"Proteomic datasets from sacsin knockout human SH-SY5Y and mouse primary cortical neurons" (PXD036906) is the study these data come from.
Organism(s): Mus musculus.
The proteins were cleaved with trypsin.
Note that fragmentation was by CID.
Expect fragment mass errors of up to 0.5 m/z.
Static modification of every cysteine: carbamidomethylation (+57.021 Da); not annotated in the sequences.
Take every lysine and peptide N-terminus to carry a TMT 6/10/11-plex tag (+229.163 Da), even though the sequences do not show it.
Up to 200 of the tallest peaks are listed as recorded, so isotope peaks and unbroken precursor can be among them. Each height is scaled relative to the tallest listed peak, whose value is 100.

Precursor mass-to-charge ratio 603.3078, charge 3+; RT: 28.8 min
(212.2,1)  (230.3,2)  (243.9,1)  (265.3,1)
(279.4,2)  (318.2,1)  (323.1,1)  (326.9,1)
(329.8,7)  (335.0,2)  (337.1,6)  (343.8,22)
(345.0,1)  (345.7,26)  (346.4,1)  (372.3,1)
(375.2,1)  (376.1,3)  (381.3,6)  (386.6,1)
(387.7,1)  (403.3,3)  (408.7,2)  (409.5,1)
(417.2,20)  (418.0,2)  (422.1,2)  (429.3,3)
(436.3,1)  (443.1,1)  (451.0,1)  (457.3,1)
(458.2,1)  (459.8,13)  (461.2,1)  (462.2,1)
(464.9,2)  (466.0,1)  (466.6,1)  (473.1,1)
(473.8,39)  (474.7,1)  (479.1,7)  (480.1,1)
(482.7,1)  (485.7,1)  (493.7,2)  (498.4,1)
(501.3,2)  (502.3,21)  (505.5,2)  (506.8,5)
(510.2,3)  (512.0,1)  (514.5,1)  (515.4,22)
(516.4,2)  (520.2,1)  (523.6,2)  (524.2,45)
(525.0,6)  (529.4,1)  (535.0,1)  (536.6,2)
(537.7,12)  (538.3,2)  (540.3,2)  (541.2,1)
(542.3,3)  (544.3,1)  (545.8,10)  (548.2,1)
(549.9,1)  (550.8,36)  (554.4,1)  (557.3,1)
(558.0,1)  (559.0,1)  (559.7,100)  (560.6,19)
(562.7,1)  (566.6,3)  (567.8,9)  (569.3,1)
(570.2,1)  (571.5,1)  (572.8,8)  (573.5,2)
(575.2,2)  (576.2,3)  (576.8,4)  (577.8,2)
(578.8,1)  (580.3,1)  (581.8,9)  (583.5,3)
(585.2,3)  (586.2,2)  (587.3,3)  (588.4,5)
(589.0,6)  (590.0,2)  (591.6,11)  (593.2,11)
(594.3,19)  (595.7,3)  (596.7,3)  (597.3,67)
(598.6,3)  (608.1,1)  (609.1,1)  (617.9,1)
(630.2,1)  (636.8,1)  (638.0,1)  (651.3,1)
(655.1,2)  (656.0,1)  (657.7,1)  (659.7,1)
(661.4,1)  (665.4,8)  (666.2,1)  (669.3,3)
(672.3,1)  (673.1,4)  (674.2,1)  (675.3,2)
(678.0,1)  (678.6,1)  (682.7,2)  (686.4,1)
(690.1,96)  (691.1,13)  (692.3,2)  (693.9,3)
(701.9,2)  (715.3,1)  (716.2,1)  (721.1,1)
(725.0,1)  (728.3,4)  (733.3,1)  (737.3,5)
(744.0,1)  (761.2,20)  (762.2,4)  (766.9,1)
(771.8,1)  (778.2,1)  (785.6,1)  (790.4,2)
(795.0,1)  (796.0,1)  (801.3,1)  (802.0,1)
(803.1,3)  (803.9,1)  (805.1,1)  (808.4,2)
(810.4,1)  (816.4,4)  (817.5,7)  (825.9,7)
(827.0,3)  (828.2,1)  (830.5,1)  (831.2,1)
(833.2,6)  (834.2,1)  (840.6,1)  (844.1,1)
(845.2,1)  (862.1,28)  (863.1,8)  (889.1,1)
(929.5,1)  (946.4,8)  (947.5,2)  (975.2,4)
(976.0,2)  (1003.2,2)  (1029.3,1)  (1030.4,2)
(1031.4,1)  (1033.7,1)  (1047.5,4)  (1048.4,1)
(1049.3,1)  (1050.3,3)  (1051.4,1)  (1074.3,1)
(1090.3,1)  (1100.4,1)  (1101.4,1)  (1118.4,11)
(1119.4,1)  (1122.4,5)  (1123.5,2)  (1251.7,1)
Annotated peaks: y3 +SCR 422.1 | y4 +G 479.1 | y5 +N 593.2 | y6 +P 690.1 | y6^2 345.7 | y7 +A 761.2 | y8 +T 862.1 | y9 +L 975.2 | y10 +F 1122.4 | b4^2 343.8 | b5 +F 833.2 | b5^2 417.2 | b6 +L 946.4 | b6^2 473.8 | b7 +T 1047.5 | b7^2 524.2 | b8 +A 1118.4 | b8^2 559.7 | b10^2 +PN 665.4 | b11^2 +G 693.9 | b12^2 +S 737.3 | y5-H2O 575.2 | y6-NH3 673.1 | b7-H2O^2 515.4 | b8-H2O^2 550.8 | precursor-H2O^3 597.3 | y4 M+1 480.1 | y6-NH3 M+1 674.2 | y6 M+1 691.1 | y7 M+1 762.2 | b5 M+1 834.2 | y8 M+1 863.1 | b6 M+1 947.5 | b7 M+1 1048.4 | b8 M+1 1119.4 | y10 M+1 1123.5
Matches: {"RGNEFLTAPNGSCR": "99%"}
Modifications: only the fixed ones; Calculated monoisotopic mass: 1806.8998 Da; Matched intensity: 62%; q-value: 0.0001; From protein: A-kinase anchor protein SPHKAP (Sphkap, Q6NSW3); Location: 949-962; Order taken from the database: R1-E4, C13-R14